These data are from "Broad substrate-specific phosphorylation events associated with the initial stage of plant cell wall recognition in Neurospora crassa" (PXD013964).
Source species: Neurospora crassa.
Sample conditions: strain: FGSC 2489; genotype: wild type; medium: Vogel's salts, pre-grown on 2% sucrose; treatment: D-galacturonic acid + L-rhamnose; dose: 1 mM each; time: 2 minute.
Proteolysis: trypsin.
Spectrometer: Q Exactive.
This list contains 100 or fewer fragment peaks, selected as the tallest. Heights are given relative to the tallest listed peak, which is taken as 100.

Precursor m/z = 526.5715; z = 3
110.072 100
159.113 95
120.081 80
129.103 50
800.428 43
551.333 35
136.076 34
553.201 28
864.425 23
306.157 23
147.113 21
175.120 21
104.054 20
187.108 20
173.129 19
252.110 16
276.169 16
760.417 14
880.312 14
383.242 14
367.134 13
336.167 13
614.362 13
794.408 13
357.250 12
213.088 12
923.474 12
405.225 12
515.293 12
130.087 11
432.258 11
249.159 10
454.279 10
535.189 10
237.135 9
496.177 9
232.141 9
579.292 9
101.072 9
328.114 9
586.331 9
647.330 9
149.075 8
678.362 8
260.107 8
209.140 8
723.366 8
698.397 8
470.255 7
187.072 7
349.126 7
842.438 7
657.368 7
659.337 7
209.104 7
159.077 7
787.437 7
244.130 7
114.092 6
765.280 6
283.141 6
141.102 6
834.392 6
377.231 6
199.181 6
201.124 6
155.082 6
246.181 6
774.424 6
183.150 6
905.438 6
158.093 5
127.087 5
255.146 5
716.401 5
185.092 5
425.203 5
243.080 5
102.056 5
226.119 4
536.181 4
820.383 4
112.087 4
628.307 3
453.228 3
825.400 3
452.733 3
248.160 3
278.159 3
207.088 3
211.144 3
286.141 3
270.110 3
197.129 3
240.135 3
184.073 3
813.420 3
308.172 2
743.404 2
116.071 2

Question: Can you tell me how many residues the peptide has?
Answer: 14 residues in total.

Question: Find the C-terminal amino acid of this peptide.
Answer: It is lysine (K).

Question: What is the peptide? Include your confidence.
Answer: HNDEGPDDFPAHVK, 99%

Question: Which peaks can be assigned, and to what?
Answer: [(147.113, "y1"), (246.181, "y2"), (383.242, "y3"), (454.279, "y4"), (551.333, "y5"), (276.169, "y5^2"), (698.397, "y6"), (813.420, "y7"), (252.110, "b2"), (367.134, "b3"), (184.073, "b3^2"), (496.177, "b4"), (553.201, "b5"), (765.280, "b7"), (880.312, "b8"), (129.103, "y1-H2O"), (130.087, "y1-NH3"), (349.126, "b3-H2O"), (535.189, "b5-H2O"), (536.181, "b5-NH3"), (270.110, "GPD internal"), (306.157, "PAH internal"), (308.172, "AHV internal"), (328.114, "PDD internal"), (405.225, "PAHV internal"), (453.228, "FPAH internal"), (102.056, "E immonium"), (110.072, "H immonium"), (120.081, "F immonium")]

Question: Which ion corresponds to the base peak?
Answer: Assignment for m/z 110.072: H immonium, i.e. the immonium ion of histidine.